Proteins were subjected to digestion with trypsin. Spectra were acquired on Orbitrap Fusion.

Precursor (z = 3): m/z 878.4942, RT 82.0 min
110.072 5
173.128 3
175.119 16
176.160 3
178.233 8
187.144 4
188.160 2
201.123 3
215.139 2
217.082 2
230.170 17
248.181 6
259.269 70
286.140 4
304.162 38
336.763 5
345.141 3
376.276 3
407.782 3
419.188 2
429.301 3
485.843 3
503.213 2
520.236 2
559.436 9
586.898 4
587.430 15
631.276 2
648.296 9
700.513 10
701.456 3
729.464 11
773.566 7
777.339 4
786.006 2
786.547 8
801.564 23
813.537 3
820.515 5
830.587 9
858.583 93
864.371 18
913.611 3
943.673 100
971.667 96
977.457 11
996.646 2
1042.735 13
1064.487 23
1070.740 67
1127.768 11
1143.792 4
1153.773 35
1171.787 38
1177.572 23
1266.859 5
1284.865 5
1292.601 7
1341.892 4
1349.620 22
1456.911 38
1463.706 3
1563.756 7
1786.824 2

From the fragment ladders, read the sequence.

The neutral mass is 2632.461 Da for the 3+ precursor at m/z 878.4942.

Stepping through the y ions from the C-terminus, beginning from water plus a proton (19.018):
y1 175.119: +156.101 = R
y2 304.162: +129.043 = E
y3 419.188: +115.026 = possibly D
y4 520.236: +101.048 = T
y5 648.296: +128.060 = Q
y6 777.339: +129.043 = E
y7 864.371: +87.032 = S
y8 977.457: +113.086 = L/I
y9 1064.487: +87.030 = S
y10 1177.572: +113.085 = L/I
y11 1292.601: +115.029 = D
y12 1349.620: +57.019 = G
y14 1563.756: +214.136 = possibly L/I + T
From the final y ion to the whole peptide (MH+): 1069.71 = an unresolved gap

Series: b; read from: N-terminus; start: a proton (1.007):
b1 587.430: +586.423 = K(+229.16) with the terminal +229.16
b2 700.513: +113.083 = L/I
b3 801.564: +101.051 = T
b4 858.583: +57.019 = G
b5 971.667: +113.084 = L/I
b6 1070.740: +99.073 = V
b7 1171.787: +101.047 = T
b8 1284.865: +113.078 = L/I
b9 1341.892: +57.027 = G
b10 1456.911: +115.019 = D

Putting the steps together: [+229.1629]-K[+229.1629]LTGLVTLGDLSLSEQT[gap 115.026]ER. This is not a full sequence. L stands for leucine or isoleucine, which have the same mass.

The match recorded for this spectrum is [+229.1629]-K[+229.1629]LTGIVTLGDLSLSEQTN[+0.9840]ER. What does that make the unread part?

N[+0.9840] accounts for the 115.026 gap (calc. 115.027).
The whole peptide comes to 2632.469 Da, against 2632.461 measured.

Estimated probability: 0.99
Interpreted peaks:
  173.13 int(VT-28)
  175.12 y1
  187.14 int(LT-28)
  201.12 int(VT)
  215.14 int(LT)
  217.08 int(SE)
  230.17 tag ion
  286.14 int(LGD)
  304.16 y2
  345.14 int(SEQ)
  419.19 y3
  503.21 y4-17
  520.24 y4
  559.44 a1
  587.43 b1
  631.28 y5-17
  648.30 y5
  700.51 b2
  773.57 a3
  777.34 y6
  801.56 b3
  820.52 b12-17^2+
  830.59 a4
  858.58 b4
  864.37 y7
  943.67 a5
  971.67 b5
  977.46 y8
  1042.74 a6
  1064.49 y9
  1070.74 b6
  1143.79 a7
  1153.77 b7-18
  1171.79 b7
  1177.57 y10
  1266.86 b8-18
  1284.87 b8
  1292.60 y11
  1341.89 b9
  1349.62 y12
  1456.91 b10
  1563.76 y14